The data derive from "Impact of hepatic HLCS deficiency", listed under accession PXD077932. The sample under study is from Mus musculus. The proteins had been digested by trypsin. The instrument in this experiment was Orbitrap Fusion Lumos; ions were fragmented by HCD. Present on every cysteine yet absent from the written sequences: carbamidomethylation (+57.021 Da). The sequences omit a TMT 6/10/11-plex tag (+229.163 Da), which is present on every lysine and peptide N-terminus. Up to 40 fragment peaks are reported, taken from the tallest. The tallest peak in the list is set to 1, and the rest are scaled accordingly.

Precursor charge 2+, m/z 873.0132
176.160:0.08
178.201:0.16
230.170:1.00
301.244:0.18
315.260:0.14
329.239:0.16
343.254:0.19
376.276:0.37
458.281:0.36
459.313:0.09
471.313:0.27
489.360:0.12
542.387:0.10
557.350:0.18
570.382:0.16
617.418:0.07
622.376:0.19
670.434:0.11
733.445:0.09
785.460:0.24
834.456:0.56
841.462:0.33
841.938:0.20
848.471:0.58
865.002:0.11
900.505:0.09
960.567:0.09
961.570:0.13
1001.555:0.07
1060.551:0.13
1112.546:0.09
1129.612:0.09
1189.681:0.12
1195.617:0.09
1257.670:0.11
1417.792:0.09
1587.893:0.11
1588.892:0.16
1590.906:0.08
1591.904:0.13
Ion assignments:
mz,ion
230.170,tag ion
301.244,a(1)+
329.239,b(1)+
376.276,y(1)+
458.281,b(2)+
489.360,y(2)+
557.350,b(3)+
617.418,y(3)+
670.434,b(4)+
785.460,b(5)+
960.567,y(6)+
Leading candidate: VEVLDNTQQLK
Match confidence: very strong, 99%
Also possible: nothing close
Modified residues: only the fixed ones
Elemental formula: C71[13C]8H135N17[15N]2O24
Mass error: -1.0 ppm
Cleavages seen: 8 of 10
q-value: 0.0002
Another precursor seems to contribute: IQVYDPDYM[Oxidation]K (2+), giving b(2)+ 471.313, b(3)+ 570.382, b(4)+ 733.445, b(5)+ 848.471, b(7)+ 1060.551